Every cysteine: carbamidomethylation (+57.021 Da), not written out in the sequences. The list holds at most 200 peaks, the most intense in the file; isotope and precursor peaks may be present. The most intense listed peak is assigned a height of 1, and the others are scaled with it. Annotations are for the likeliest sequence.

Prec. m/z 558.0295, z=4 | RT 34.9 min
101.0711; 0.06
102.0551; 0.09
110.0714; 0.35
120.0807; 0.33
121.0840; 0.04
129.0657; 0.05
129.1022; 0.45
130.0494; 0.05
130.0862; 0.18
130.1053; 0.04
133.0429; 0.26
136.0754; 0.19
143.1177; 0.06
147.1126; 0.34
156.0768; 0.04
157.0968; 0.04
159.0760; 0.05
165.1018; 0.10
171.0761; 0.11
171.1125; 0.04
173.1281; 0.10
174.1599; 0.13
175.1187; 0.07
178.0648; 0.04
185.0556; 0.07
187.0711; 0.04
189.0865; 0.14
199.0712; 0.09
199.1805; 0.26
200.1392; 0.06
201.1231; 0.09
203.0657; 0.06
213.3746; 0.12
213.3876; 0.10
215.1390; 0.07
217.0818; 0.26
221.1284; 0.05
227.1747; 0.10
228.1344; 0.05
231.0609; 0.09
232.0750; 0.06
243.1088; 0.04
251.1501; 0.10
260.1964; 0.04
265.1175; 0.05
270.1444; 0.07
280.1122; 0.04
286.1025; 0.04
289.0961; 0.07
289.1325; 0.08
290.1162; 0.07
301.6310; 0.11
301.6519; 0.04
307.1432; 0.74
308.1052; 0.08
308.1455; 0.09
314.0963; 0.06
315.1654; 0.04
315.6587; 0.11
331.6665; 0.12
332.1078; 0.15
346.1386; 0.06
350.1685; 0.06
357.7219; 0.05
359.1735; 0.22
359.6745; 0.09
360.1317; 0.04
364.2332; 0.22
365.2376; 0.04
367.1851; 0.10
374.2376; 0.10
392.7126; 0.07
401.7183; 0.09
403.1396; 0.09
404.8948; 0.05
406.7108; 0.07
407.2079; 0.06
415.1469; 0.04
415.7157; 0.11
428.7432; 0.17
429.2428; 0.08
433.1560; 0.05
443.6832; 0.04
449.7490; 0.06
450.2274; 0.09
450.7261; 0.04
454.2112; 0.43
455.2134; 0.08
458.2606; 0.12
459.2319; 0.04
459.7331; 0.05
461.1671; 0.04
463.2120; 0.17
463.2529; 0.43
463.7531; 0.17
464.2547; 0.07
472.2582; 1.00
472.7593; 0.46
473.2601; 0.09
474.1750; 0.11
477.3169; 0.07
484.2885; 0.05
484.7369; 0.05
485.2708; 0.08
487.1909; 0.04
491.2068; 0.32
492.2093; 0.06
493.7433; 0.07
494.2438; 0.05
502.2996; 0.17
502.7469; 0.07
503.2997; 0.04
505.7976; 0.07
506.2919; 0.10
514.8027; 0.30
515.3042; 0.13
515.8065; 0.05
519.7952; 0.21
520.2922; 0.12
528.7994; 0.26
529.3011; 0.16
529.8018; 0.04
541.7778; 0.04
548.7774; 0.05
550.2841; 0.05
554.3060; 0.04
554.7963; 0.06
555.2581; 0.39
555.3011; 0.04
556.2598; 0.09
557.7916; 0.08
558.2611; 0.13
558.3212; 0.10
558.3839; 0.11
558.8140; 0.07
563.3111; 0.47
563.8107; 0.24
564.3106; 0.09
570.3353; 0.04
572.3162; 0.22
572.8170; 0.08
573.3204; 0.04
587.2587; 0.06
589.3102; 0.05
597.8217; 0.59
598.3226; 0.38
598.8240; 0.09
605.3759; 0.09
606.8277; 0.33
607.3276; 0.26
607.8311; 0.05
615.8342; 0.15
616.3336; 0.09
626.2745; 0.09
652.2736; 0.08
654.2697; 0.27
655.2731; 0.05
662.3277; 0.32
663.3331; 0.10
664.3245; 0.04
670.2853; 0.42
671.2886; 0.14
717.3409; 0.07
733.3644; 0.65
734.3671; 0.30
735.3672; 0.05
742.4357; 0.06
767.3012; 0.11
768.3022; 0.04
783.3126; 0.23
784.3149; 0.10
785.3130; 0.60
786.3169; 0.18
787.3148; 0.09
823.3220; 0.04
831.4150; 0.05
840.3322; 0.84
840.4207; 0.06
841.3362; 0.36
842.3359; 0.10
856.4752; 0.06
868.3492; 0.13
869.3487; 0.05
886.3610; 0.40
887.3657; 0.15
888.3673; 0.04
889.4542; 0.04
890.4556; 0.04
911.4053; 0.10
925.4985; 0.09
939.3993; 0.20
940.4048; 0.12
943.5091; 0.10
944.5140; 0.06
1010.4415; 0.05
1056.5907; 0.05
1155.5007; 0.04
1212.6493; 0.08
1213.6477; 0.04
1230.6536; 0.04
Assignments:
y1 +K	147.11
y2 +C	307.14
y3 +F	454.21
y4 +T	555.26
y5 +D	670.29
y6 +D	785.31
y7 +T	886.36
y7^2+	443.68
y10^2+ +SSI	587.26
b2 +IL	227.17
b3 +H	364.23
b4 +L	477.32
b5 +Q	605.38
b6 +H	742.44
b7 +N	856.48
b7^2+	428.74
b8 +S	943.51
b8^2+	472.26
b9 +I	1056.59
b9^2+	528.80
b10^2+ +S	572.32
b11 +S	1230.65
b11^2+	615.83
y1-H2O	129.10
y1-NH3	130.09
y2-H2O	289.13
y2-NH3	290.12
y5-H2O	652.27
y6-H2O	767.30
y7-H2O	868.35
y10-H2O	1155.50
b8-H2O	925.50
b8-H2O^2+	463.25
b9-H2O^2+	519.80
b10-H2O^2+	563.31
b11-H2O	1212.65
b11-H2O^2+	606.83
a2	199.18
int SI-CO	173.13
int TD-CO	189.09
int TD-H2O	199.07
int SI	201.12
int DD-CO	203.07
int IT	215.14
int TD	217.08
int DD	231.06
int LH	251.15
int FC-CO	280.11
int FC	308.11
int TDD-H2O	314.10
int NSI	315.17
int TDD	332.11
int TDDT	433.16
imm(Q)	101.07
imm(H)	110.07
imm(F)	120.08
imm(C(cam))	133.04
imm(F) M+1	121.08
y1-H2O M+1	130.11
y2 M+1	308.15
b3 M+1	365.24
b7^2+ M+1	429.24
y3 M+1	455.21
b8-H2O^2+ M+1	463.75
b8-H2O^2+ M+2	464.25
b8^2+ M+1	472.76
b8^2+ M+2	473.26
b9-H2O^2+ M+1	520.29
b9^2+ M+1	529.30
b9^2+ M+2	529.80
y4 M+1	556.26
b10-H2O^2+ M+1	563.81
b10-H2O^2+ M+2	564.31
b10^2+ M+1	572.82
b10^2+ M+2	573.32
b11-H2O^2+ M+1	607.33
b11-H2O^2+ M+2	607.83
b11^2+ M+1	616.33
y5 M+1	671.29
y6-H2O M+1	768.30
y6 M+1	786.32
y6 M+2	787.31
y7-H2O M+1	869.35
y7 M+1	887.37
y7 M+2	888.37
b8 M+1	944.51
b11-H2O M+1	1213.65
Top hit: ILHLQHNSISSITDDTFCK (99%)
PTMs: only the fixed ones | Calculated mass: 2228.0896 Da | Explained intensity: 55% | Bonds covered: 17 of 18 | Observed mass: 2228.089 Da | Residues whose order the peaks leave open: none

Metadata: The sample analysed here came from Xenopus laevis. Sample conditions: material: calvaria bone (frontoparietal); time: stage NF60 (metamorphic tadpole). For digestion, trypsin was used. Measured on Q Exactive HF-X (HCD).